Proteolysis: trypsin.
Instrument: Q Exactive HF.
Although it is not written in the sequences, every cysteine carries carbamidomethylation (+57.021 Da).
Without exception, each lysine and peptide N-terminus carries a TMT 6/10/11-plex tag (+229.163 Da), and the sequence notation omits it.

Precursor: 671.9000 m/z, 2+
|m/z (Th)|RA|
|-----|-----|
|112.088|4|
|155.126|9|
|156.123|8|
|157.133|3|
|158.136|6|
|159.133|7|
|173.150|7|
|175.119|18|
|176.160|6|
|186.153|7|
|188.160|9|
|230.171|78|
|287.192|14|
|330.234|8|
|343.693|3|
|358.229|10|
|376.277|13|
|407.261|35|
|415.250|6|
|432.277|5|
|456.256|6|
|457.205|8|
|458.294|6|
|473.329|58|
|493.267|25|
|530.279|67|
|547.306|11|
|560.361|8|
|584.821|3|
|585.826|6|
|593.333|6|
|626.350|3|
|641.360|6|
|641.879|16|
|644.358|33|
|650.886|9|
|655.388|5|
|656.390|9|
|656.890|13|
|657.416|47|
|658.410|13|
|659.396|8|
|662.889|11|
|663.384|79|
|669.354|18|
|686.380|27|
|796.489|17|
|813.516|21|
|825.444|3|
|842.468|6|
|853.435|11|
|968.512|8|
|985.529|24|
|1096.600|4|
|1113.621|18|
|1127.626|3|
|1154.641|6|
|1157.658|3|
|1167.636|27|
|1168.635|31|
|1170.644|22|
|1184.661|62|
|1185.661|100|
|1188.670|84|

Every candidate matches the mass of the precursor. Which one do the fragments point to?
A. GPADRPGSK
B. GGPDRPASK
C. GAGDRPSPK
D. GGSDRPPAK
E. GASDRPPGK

C
Number of matched b and y ions: 2 for A, 2 for B, 12 for C, 2 for D and 3 for E.

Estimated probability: 99%
Ion assignments:
376.277	y1
473.329	y2
560.361	y3
657.416	y4
813.516	y5
407.261	y5^2
287.192	b1
358.229	b2
415.250	b3
530.279	b4
686.380	b5
343.693	b5^2
796.489	y5-NH3
669.354	b5-NH3
853.435	b7-NH3
330.234	a2
662.889	precursor-H2O^2
663.384	precursor-NH3^2
112.088	immonium R-NH3
230.171	intact tag